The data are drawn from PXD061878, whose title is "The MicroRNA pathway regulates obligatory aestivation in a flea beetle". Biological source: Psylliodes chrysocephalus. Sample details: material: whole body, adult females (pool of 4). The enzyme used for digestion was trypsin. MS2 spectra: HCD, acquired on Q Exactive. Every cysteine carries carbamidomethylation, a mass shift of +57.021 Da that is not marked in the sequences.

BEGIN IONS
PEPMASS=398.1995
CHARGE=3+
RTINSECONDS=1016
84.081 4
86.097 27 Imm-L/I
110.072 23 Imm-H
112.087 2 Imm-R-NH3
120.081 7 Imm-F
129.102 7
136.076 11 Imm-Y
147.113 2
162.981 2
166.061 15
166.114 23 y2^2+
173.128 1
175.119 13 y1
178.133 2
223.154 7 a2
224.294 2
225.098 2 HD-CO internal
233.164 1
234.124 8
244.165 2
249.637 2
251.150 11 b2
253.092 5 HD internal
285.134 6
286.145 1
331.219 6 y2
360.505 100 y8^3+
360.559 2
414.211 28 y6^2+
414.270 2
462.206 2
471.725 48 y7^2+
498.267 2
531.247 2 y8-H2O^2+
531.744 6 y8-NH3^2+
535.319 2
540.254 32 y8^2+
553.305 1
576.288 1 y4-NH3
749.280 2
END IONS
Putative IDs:
- IHDAYFDRR (95%)
PTMs: none; Monoisotopic mass: 1191.5785 Da; Intensity explained: 84%; Observed mass: 1191.577 Da